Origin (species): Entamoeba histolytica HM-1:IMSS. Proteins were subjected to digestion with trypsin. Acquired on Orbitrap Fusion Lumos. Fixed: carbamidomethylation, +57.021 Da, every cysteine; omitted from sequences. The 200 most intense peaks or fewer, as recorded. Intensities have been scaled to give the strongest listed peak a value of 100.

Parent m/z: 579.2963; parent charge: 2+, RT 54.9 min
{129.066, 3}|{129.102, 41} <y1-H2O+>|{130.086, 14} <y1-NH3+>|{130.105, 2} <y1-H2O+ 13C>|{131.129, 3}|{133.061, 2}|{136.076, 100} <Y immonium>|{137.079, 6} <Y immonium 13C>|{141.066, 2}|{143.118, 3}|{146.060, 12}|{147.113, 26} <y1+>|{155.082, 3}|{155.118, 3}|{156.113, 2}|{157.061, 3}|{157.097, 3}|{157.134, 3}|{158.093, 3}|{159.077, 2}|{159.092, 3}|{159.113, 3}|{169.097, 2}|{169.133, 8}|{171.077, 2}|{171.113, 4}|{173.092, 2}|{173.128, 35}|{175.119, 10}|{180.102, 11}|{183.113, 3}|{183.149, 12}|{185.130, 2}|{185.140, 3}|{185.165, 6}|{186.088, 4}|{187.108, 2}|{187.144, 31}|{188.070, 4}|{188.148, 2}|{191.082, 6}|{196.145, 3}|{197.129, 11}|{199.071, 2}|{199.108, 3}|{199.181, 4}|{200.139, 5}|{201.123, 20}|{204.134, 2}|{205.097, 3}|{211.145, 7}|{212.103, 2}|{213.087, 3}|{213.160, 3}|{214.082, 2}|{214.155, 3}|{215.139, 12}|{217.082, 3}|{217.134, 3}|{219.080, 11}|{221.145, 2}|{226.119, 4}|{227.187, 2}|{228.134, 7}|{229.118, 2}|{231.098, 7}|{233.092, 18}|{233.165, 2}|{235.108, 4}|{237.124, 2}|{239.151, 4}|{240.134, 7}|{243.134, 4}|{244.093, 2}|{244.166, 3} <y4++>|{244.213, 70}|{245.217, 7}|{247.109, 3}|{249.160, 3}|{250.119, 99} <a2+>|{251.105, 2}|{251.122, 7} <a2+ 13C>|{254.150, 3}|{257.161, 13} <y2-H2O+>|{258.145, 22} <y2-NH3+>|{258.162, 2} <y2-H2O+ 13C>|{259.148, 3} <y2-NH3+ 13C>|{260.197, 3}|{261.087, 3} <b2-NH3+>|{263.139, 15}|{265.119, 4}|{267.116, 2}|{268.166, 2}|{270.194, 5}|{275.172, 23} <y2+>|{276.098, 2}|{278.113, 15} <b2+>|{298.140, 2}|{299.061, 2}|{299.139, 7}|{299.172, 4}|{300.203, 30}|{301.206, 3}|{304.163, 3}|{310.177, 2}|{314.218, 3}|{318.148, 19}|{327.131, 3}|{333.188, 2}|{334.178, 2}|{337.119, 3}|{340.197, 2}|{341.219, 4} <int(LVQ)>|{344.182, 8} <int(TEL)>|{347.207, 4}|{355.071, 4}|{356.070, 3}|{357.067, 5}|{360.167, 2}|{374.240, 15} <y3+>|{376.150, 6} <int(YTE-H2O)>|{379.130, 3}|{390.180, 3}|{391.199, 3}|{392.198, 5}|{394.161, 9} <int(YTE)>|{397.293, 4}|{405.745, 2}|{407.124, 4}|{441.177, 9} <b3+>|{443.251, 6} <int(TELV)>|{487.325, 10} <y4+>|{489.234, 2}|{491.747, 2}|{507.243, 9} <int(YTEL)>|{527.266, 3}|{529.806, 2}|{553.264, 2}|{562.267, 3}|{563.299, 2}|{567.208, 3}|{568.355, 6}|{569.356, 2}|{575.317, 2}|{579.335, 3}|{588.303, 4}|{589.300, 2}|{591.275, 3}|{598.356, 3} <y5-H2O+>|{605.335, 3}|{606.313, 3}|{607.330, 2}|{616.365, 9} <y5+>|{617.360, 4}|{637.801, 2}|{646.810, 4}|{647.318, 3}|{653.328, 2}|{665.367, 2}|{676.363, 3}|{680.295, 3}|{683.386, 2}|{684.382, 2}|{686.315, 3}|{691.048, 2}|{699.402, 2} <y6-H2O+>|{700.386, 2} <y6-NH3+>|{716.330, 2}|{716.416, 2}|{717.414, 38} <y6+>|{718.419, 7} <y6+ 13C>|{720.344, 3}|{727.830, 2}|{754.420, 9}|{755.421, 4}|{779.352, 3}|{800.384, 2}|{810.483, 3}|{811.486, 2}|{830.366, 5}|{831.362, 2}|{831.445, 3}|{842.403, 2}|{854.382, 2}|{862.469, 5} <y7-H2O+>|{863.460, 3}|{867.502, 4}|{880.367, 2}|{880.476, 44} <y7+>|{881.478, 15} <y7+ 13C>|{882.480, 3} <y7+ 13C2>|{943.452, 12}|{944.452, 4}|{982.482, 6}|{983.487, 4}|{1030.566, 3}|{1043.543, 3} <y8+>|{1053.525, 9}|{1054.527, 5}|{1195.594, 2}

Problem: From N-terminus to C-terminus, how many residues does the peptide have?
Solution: The peptide has 9 residues.

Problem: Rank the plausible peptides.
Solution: NYYTELVQK
Posterior probability: 99%

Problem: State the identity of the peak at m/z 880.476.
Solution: The peak at m/z 880.476 is assigned to y7+, which represents the last 7 residues (YTELVQK), charge 1+.

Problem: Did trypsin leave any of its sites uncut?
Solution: Zero.

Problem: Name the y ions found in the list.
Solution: y1, y2, y3, y4, y5, y6, y7 and y8.